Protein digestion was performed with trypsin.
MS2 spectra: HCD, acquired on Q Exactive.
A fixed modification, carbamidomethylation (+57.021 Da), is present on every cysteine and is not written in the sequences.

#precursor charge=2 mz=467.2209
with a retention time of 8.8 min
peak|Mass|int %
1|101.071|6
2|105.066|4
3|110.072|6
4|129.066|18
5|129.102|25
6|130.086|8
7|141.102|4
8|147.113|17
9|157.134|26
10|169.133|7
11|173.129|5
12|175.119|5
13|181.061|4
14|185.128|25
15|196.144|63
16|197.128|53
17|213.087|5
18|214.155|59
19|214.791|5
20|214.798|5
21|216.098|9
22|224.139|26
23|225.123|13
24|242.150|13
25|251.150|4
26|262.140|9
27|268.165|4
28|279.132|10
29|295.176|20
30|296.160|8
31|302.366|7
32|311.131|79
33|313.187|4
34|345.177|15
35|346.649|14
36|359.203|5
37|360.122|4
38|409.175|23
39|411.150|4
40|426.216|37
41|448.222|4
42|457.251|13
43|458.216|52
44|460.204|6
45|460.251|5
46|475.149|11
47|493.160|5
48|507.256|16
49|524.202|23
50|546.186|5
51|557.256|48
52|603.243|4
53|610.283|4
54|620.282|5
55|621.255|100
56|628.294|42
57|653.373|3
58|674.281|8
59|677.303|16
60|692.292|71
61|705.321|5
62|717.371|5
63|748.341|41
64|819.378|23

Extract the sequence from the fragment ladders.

Neutral precursor mass: 932.427 Da, from m/z 467.2209 at charge 2+.

y series | from C-terminus | start H2O + H+ (19.018):
y1 147.113: +128.095 = K
y2 262.140: +115.027 = D
y3 409.175: +147.035 = M(+15.99)
y4 524.202: +115.027 = D
y5 621.255: +97.053 = P
y6 692.292: +71.037 = A
Taking the last y ion from MH+ leaves 241.14 = a gap consistent with L/I + Q

b-ion ladder, read starting at the N-terminus, from a single proton (1.007):
b2 242.150: +241.143 = a gap consistent with L/I + Q
b3 313.187: +71.037 = A

The steps fix <gap 241.143>APDM(+15.99)DK, where a mass stands for residues that they leave open.

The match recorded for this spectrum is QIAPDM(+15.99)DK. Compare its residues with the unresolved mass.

241.143 Da is QI, whose residues add up to 241.143.
Total: 932.427 Da calculated, 932.427 Da from the precursor.

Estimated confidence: 0.99
Assignments: 101.071 a1 | 129.102 y1-H2O | 130.086 y1-NH3 | 147.113 y1 | 157.134 int. IA-CO | 185.128 int. IA | 213.087 int. PD | 214.155 a2 | 224.139 b2-H2O | 225.123 b2-NH3 | 242.150 b2 | 262.140 y2 | 279.132 y5-CH4SO^2+ | 295.176 b3-H2O | 296.160 b3-NH3 | 311.131 y5^2+ | 313.187 b3 | 345.177 y3-CH4SO | 346.649 y6^2+ | 360.122 int. PDM(+15.99) | 409.175 y3 | 458.216 precursor-H2O^2+ | 460.204 y4-CH4SO | 475.149 int. PDM(+15.99)D | 507.256 b5-H2O | 524.202 y4 | 557.256 y5-CH4SO | 603.243 y5-H2O | 621.255 y5 | 628.294 y6-CH4SO | 674.281 y6-H2O | 692.292 y6